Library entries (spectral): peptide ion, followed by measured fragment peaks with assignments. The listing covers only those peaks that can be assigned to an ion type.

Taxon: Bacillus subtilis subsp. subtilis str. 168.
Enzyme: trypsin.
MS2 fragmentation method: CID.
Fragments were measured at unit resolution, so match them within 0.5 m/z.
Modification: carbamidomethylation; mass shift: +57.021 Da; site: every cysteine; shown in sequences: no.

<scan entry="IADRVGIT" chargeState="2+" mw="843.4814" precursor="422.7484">
<mass_to_charge>725.48 660.40 413.60 731.43 363.30 726.47 612.35 555.32 661.37 185.05 456.32 157.06 732.55 545.41 389.26 613.40 300.10 233.06 556.41 457.39</mass_to_charge>
<h>999 828 493 294 243 240 199 161 155 152 89 85 62 54 51 49 35 34 19 14</h>
<ion>"b7" "y6" "prec-H2O 2+" "y7" "b7 2+" "b7 isotope" "b6" "b5" "y6 isotope" "b2" "b4" "a2" "y7 isotope" "y5" "y4" "b6 isotope" "b3" "y2" "b5 isotope" "b4 isotope"</ion>
</scan>
Estimated confidence: 99%